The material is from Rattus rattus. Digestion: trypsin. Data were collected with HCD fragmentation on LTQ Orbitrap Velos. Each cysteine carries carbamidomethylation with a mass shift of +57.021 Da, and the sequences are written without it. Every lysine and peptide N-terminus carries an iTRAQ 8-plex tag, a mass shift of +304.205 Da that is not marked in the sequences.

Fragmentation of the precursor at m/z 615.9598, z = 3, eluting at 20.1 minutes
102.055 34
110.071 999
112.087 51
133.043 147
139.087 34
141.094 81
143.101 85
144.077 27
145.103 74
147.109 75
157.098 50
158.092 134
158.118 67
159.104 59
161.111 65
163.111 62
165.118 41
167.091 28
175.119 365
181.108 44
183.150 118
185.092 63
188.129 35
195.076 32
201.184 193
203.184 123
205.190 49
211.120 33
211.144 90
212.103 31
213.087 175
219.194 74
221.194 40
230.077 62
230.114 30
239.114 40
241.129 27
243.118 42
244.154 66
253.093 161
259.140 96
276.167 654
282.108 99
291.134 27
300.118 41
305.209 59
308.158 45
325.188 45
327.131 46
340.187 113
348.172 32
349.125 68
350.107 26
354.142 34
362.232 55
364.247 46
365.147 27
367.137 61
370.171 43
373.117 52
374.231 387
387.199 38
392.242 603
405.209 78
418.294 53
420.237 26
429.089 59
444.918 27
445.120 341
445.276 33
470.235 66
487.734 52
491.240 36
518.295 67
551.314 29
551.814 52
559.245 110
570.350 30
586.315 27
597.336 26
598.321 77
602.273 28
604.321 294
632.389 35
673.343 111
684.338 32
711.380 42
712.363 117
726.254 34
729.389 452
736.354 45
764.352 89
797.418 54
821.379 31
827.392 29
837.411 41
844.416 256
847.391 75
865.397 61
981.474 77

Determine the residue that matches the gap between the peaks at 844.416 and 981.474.
A difference of 137.058 is observed; it matches histidine (H), residue mass 137.059.

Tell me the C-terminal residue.
Arginine, i.e. R.

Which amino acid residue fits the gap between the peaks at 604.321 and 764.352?
The gap comes to 160.031. The residue that fits is cysteine (C) with carbamidomethylation, residue mass 160.031.

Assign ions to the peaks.
y1 +R (175.119); y2 +T (276.167); y3 +E (405.209); y4 +L (518.295); y6 +NP (729.389); y7 +D (844.416); y8 +H (981.474); y8 2+ (491.240); b1 +S (392.242); b3 +PD (604.321); b4 +C (764.352); b5 +T (865.397); b7 2+ +HD (559.245); y1-NH3 (158.092); y2-NH3 (259.140); y3-H2O (387.199); y5-H2O (597.336); y5-NH3 (598.321); y6-H2O (711.380); y6-NH3 (712.363); y7-NH3 (827.392); b3-H2O (586.315); b5-H2O (847.391); a1 (364.247); a4 (736.354); a5 (837.411); internal-PL-CO (183.150); internal-PD-CO (185.092); internal-TH-CO (211.120); internal-PL (211.144); internal-NP (212.103); internal-PD (213.087); internal-DN (230.077); internal-TH (239.114); internal-HD (253.093); internal-NPL (325.188); internal-DNP (327.131); internal-PLE (340.187); internal-THD (354.142); internal-HDN (367.137); internal-PDC (373.117); internal-PDCTHD (726.254); E immonium (102.055); H immonium (110.071); R-NH3 immonium (112.087); C(cam) immonium (133.043); whole tag (305.209)

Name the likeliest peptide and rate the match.
SPDCTHDNPLETR (prob. 99%)

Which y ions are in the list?
y1, y2, y3, y4, y6, y7 and y8.